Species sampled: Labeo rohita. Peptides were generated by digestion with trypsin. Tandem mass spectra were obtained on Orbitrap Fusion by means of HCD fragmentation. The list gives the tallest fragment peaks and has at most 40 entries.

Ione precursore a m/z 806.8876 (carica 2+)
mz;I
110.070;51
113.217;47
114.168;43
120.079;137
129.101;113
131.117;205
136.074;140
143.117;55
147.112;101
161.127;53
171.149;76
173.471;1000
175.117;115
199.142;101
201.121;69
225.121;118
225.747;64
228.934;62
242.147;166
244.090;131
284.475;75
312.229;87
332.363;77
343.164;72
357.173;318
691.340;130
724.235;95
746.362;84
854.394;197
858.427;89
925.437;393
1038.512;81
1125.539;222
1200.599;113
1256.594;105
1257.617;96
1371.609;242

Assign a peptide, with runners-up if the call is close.
LQDMSIAYC(cam)DGVLK, 0.99

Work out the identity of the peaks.
- y8, 925.437
- b3, 357.173
- y12, 1371.609
- y10, 1125.539
- y7, 854.394
- b2, 242.147
- immonium Y, 136.074
- int. QD, 244.090
- y6, 691.340
- b2-NH3, 225.121
- y1-H2O, 129.101
- y11, 1256.594
- y1, 147.112
- y9, 1038.512
- int. SI, 201.121